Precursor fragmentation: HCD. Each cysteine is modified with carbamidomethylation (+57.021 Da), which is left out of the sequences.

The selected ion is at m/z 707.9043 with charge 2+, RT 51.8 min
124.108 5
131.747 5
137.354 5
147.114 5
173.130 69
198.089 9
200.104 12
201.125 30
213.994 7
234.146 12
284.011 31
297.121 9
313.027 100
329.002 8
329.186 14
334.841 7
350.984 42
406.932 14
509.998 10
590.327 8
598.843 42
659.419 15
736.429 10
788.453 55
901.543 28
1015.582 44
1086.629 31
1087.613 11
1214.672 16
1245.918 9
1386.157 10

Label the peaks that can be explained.
147.114 y1 +K
234.146 y2 +S
659.419 y6
788.453 y7 +E
901.543 y8 +L
1015.582 y9 +N
1086.629 y10 +A
1214.672 y11 +Q
201.125 b2 +TV
329.186 b3 +Q
598.843 y11-18^2+
173.130 a2
200.104 internal QA

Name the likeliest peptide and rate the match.
  TVQANLEAQLLSK: 0.99

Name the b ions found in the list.
b2 and b3.

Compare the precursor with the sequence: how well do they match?
Theoretical m/z = 707.8986, thus error = +8.0 ppm.

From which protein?
Serine/threonine-protein kinase Nek11 (NEK11, Q8NG66), residues 73 to 85.

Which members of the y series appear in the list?
y1, y2, y6, y7, y8, y9, y10 and y11.